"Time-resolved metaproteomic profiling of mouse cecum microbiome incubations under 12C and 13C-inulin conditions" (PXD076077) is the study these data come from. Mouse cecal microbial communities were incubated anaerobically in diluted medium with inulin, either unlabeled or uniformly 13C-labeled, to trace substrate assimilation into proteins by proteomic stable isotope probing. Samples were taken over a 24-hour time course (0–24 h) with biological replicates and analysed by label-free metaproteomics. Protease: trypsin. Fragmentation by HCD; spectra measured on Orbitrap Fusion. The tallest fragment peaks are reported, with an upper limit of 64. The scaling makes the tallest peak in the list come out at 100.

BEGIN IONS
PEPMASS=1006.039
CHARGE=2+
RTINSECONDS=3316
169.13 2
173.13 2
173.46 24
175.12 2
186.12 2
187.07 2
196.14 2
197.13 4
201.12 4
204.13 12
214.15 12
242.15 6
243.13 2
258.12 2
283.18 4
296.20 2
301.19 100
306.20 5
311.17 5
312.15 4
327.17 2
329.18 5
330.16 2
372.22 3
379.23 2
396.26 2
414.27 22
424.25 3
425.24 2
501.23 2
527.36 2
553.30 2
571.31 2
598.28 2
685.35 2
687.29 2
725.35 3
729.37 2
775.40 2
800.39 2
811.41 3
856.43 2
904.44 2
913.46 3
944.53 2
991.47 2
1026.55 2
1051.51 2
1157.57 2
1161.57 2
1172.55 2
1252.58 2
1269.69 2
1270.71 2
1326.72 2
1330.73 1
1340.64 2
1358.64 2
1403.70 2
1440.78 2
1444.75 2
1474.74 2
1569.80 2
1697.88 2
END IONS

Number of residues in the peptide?
19 residues long.

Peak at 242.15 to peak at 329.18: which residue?
Difference 87.03, in line with serine (S) (residue mass 87.03).

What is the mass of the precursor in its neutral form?
2010.063 Da; that is (m/z − 1.00728) times 2.

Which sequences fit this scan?
QISLENGPQTSTDLIIPGK
How sure: 99%

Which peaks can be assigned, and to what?
173.13,internal IS-CO
186.12,y2-H2O
201.12,internal IS
204.13,y2
214.15,a2
242.15,b2
243.13,internal LE
283.18,y3-H2O
301.19,y3
311.17,b3-H2O
312.15,b3-NH3
327.17,internal PQT
329.18,b3
330.16,internal SLE
396.26,y4-H2O
414.27,y4
424.25,b4-H2O
425.24,b4-NH3
527.36,y5
553.30,b5-H2O
571.31,b5
685.35,b6
725.35,b7-NH3
1051.51,b10-NH3
1269.69,y12
1326.72,y13
1440.78,y14
1569.80,y15

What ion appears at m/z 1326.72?
You are looking at y13 at m/z 1326.72, which corresponds to the last 13 residues (GPQTSTDLIIPGK), charge 1+.

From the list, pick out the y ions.
y2, y3, y4, y5, y12, y13, y14 and y15.